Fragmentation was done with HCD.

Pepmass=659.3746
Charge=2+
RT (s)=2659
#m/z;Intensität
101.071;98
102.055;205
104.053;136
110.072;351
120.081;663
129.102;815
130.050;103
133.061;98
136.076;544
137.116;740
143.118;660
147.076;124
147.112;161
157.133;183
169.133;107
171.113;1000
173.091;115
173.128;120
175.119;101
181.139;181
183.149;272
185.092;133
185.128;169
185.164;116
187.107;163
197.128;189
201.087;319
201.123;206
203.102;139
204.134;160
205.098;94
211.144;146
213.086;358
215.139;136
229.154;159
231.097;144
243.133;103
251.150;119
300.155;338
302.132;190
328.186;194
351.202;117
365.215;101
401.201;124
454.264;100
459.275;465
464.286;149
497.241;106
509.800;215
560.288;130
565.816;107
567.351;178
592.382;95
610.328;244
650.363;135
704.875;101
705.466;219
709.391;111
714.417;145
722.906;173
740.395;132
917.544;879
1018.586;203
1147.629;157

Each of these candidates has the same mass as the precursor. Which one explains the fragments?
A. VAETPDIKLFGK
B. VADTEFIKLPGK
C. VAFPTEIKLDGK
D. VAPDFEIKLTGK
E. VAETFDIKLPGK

A

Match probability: 99%
Fragment annotation:
m/z 102.055: immonium E
m/z 120.081: immonium F
m/z 129.102: y1-H2O+
m/z 143.118: a2+
m/z 147.112: y1+
m/z 171.113: b2+
m/z 173.091: int(AE-CO)
m/z 185.092: int(PD-CO)
m/z 187.107: y2-NH3+
m/z 201.087: int(AE)
m/z 203.102: int(ET-CO)
m/z 204.134: y2+
m/z 205.098: int(FG)
m/z 213.086: int(PD)
m/z 231.097: int(ET)
m/z 300.155: b3+
m/z 302.132: int(AET)
m/z 351.202: y3+
m/z 401.201: b4+
m/z 454.264: int(PDIK)
m/z 459.275: y8++
m/z 464.286: y4+
m/z 509.800: y9++
m/z 567.351: int(PDIKL)
m/z 592.382: y5+
m/z 650.363: parent-H2O++
m/z 705.466: y6+
m/z 714.417: int(PDIKLF)
m/z 917.544: y8+
m/z 1018.586: y9+
m/z 1147.629: y10+